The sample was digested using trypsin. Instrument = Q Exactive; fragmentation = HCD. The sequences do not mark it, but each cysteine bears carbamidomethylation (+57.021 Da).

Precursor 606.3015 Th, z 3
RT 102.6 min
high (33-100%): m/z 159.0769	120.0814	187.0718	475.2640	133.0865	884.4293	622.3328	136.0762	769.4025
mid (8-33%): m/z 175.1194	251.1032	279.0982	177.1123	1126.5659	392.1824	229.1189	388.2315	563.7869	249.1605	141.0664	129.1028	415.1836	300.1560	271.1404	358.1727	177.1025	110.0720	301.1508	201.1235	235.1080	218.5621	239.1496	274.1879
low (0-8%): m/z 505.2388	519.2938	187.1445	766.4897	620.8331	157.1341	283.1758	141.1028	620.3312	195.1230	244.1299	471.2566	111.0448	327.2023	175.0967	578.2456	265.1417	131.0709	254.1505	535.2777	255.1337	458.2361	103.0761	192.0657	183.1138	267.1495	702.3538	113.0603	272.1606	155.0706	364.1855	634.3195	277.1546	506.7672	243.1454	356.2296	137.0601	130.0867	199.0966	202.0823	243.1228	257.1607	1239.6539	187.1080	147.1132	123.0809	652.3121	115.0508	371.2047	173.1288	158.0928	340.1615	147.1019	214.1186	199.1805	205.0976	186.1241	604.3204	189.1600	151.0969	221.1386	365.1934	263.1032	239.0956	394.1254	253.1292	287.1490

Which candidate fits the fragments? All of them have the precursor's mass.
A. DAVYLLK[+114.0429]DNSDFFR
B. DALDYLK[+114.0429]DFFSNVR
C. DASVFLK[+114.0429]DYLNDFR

(B)
Matched b and y ion counts: 2 for A, 15 for B and 2 for C.

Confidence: 99%
Ion assignments:
175.12  y1
274.19  y2
388.23  y3
475.26  y4
622.33  y5
769.40  y6
884.43  y7
1126.57  y8
563.79  y8(2+)
1239.65  y9
620.33  y9(2+)
187.07  b2
300.16  b3
415.18  b4
578.25  b5
158.09  y1-17
257.16  y2-17
371.20  y3-17
458.24  y4-17
604.32  y5-18
159.08  a2
272.16  a3
186.12  internal-NV-28
201.12  internal-LD-28
202.08  internal-SN
214.12  internal-NV
229.12  internal-LD
235.11  internal-FS
249.16  internal-YL-28
251.10  internal-DY-28
263.10  internal-DF
277.15  internal-YL
279.10  internal-DY
301.15  internal-SNV
356.23  internal-LK[+114.0429]
358.17  internal-K[+114.0429]D
392.18  internal-LDY
471.26  internal-LK[+114.0429]D
505.24  internal-K[+114.0429]DF
519.29  internal-YLK[+114.0429]
634.32  internal-DYLK[+114.0429]
652.31  internal-K[+114.0429]DFF
120.08  F immonium
136.08  Y immonium
620.83  y9(2+)+i